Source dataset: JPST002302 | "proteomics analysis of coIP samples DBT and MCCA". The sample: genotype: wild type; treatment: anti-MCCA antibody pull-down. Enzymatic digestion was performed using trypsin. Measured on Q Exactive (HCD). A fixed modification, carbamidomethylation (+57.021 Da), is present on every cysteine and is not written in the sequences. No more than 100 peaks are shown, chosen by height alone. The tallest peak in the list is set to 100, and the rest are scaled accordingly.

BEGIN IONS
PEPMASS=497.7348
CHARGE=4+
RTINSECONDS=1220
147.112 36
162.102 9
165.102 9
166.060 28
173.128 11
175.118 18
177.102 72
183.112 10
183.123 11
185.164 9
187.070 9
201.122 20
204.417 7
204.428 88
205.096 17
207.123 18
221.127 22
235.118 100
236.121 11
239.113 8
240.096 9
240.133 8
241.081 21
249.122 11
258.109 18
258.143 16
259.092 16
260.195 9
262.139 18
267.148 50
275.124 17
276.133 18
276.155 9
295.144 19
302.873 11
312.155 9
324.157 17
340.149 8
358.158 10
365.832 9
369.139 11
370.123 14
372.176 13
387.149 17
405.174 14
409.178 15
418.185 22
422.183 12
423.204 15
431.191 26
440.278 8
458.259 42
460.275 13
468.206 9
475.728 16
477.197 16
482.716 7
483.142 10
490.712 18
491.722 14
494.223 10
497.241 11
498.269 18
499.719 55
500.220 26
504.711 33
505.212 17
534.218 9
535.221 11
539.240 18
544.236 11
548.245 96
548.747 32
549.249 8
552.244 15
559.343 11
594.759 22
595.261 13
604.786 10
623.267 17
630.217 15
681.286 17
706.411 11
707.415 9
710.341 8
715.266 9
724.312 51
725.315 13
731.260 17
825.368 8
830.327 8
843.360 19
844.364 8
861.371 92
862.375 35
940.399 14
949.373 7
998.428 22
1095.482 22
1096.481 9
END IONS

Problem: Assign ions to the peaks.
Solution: y1 +K = 147.11 | y2 +E = 276.16 | y3 +W(+31.99) = 494.22 | y4 +E = 623.27 | y5 +T = 724.31 | y6 +H = 861.37 | y6++ = 431.19 | y7 +H = 998.43 | y7++ = 499.72 | y8 +P = 1095.48 | y8++ = 548.25 | y8+++ = 365.83 | y9++ +I = 604.79 | b2 +FF = 295.14 | b3 +Q = 423.20 | b4 +E = 552.24 | b5 +E = 681.29 | y2-H2O = 258.14 | y3-NH3 = 477.20 | y6-H2O = 843.36 | y6-H2O++ = 422.18 | y7-H2O++ = 490.71 | y8-H2O++ = 539.24 | b4-NH3 = 535.22 | a2 = 267.15 | int(EEV-H2O) = 340.15 | int(EEV) = 358.16 | int(QEE-H2O) = 369.14 | int(PHH) = 372.18 | int(QEE) = 387.15 | int(FQE) = 405.17 | int(HHTE) = 505.21 | int(FQEE) = 534.22 | y7++ isotope = 500.22 | y8++ isotope = 548.75 | y8++ 2nd isotope = 549.25 | y5 isotope = 725.32 | y6-H2O isotope = 844.36 | y6 isotope = 862.38 | y8 isotope = 1096.48

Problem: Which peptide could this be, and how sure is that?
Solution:
1. FFQEEVIPHHTEW(+31.99)EK (90%)

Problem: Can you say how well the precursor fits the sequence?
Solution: With a calculated m/z of 497.7351, the error comes to -0.6 ppm.